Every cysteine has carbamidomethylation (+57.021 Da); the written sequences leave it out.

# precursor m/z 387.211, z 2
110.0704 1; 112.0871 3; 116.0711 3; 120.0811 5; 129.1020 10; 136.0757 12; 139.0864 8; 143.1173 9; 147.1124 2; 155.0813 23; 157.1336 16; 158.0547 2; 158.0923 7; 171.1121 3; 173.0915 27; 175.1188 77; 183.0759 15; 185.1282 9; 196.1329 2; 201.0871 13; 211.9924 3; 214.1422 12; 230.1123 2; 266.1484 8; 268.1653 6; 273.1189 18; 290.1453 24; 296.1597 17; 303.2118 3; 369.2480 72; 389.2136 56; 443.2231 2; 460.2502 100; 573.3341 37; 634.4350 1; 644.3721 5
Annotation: y1+ at 175.1188 | y2+ at 290.1453 | y3+ at 389.2136 | y4+ at 460.2502 | y5+ at 573.3341 | y6+ at 644.3721 | b2+ at 201.0871 | y1-NH3+ at 158.0923 | y2-NH3+ at 273.1189 | y4-NH3+ at 443.2231 | b2-H2O+ at 183.0759 | b3-H2O+ at 296.1597 | a2+ at 173.0915 | AV-CO internal at 143.1173 | AL-CO internal at 157.1336 | AV internal at 171.1121 | AL internal at 185.1282 | R-NH3 immonium at 112.0871
Potential peptides:
  EALAVDR [0.99]
Chemical formula: C32H56N10O12; Calculated monoisotopic mass: 772.4079 Da; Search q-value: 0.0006; Precursor neutral mass: 772.407 Da

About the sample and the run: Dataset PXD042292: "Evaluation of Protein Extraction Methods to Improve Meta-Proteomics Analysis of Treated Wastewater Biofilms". Lysis at 99 °C in method-specific buffer, TCA precipitation, acetone washes, urea resuspension, FASP trypsin digestion, C18 desalting; nanoLC on PepMap C18 (98 min gradient), Q Exactive HF, DDA top-20 HCD. Enzyme: trypsin. Analysis was carried out on Q Exactive HF.